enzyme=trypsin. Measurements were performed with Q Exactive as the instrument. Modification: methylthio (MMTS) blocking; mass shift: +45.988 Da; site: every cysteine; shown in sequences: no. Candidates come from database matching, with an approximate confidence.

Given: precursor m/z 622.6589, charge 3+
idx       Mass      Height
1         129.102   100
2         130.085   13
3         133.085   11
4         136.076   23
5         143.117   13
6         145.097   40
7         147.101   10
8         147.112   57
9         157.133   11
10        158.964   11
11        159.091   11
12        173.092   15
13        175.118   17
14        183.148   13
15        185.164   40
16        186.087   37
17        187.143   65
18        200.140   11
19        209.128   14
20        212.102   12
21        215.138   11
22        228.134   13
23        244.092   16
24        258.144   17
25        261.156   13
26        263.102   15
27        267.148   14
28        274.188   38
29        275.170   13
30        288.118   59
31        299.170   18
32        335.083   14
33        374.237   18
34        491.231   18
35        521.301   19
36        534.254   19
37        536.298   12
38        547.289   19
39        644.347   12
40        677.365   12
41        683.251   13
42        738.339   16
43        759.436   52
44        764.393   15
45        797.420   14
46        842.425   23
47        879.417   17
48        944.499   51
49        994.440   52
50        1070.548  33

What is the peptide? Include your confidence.
1. LVKPSSFIDDNEFVQK (very strong, 99%)

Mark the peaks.
147.11 is y_1 | 275.17 is y_2 | 374.24 is y_3 | 521.30 is y_4 | 261.16 is y_4++ | 764.39 is y_6 | 879.42 is y_7 | 994.44 is y_8 | 759.44 is b_7 | 129.10 is y_1-H2O | 130.09 is y_1-NH3 | 258.14 is y_2-NH3 | 185.16 is a_2

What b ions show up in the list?
b7.

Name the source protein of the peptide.
Polyphosphatidylinositol phosphatase INP52 (INP52, P50942), residues 474 to 489.

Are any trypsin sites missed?
No site was missed.

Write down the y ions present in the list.
y1, y2, y3, y4, y6, y7 and y8.